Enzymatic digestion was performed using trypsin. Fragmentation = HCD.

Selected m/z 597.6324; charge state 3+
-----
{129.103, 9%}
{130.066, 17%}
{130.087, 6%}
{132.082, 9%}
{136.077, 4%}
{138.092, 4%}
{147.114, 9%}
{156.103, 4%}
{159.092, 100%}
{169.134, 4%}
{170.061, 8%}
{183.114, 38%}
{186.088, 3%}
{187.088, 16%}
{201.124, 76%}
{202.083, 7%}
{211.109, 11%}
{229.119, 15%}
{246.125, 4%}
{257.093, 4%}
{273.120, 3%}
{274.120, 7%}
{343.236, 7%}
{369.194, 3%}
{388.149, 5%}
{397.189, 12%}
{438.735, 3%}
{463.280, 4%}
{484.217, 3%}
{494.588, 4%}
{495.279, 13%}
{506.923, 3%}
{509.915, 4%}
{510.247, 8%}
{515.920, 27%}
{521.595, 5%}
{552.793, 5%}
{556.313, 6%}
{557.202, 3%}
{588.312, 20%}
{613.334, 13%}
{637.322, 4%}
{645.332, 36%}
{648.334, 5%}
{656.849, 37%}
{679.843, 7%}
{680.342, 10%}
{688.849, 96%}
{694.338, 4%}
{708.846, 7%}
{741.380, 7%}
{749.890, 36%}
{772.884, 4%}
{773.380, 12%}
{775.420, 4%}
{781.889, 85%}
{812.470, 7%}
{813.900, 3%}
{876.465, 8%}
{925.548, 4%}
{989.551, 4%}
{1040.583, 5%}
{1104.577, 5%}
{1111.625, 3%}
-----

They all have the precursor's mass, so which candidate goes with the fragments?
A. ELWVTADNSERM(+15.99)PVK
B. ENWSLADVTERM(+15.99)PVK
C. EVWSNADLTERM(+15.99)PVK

EVWSNADLTERM(+15.99)PVK, choice C.

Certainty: very strong
What each peak is: 129.103 [y1-H2O], 130.087 [y1-NH3], 147.114 [y1], 159.092 [immonium W], 186.088 [internal NA], 201.124 [a2], 202.083 [internal SN], 211.109 [b2-H2O], 229.119 [b2], 246.125 [internal WS-CO], 273.120 [internal SNA], 274.120 [internal WS], 343.236 [y3], 388.149 [internal SNAD], 397.189 [b3-H2O], 438.735 [y7^2], 463.280 [y8-CH4SO^2], 484.217 [b4-H2O], 495.279 [y8^2], 521.595 [y13^3], 552.793 [y9^2], 556.313 [y10-CH4SO^2], 588.312 [y10^2], 613.334 [y11-CH4SO^2], 645.332 [y11^2], 656.849 [y12-CH4SO^2], 679.843 [y12-H2O^2], 680.342 [y12-NH3^2], 688.849 [y12^2], 749.890 [y13-CH4SO^2], 772.884 [y13-H2O^2], 773.380 [y13-NH3^2], 775.420 [y6], 781.889 [y13^2], 812.470 [y7-CH4SO], 876.465 [y7], 925.548 [y8-CH4SO], 989.551 [y8], 1040.583 [y9-CH4SO], 1104.577 [y9]